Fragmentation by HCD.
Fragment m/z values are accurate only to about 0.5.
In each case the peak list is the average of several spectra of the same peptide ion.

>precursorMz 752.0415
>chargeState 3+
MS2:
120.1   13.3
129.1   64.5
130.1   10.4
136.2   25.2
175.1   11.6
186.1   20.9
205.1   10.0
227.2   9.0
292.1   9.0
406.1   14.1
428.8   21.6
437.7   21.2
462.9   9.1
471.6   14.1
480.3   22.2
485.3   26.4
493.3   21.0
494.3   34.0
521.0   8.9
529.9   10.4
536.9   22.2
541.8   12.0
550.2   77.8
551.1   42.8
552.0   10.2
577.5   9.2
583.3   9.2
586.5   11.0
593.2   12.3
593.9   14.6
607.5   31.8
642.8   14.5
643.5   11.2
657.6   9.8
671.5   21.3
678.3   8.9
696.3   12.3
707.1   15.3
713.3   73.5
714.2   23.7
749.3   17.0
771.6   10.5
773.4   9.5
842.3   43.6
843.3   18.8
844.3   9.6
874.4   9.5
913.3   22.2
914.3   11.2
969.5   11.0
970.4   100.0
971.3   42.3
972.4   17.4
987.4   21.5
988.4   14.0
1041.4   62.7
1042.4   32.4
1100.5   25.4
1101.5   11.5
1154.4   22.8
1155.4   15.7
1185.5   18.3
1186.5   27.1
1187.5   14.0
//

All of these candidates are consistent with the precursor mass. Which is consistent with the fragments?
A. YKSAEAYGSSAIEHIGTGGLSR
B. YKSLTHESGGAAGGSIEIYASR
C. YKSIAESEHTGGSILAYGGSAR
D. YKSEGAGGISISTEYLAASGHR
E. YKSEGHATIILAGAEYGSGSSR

E, which is YKSEGHATIILAGAEYGSGSSR. b and y ions with a match: 2 for A, 3 for B, 2 for C, 6 for D and 26 for E.

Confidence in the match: confident
Labelled peaks:
175.1: y1 +R
406.1: y4 +GSS
493.3: y5 +S
550.2: y6 +G
713.3: y7 +Y
842.3: y8 +E
913.3: y9 +A
970.4: y10 +G
1041.4: y11 +A
1154.4: y12 +L
292.1: b2 +YK
773.4: b7
874.4: b8 +T
437.7: b8++
987.4: b9 +I
494.3: b9++
1100.5: b10 +I
607.5: b11++ +L
642.8: b12++ +A
671.5: b13++ +G
707.1: b14++ +A
771.6: b15++ +E
696.3: y7-NH3
969.5: b9-H2O
714.2: y7 13C
843.3: y8 13C
914.3: y9 13C
971.3: y10 13C
988.4: b9 13C
1042.4: y11 13C
1101.5: b10 13C
1155.4: y12 13C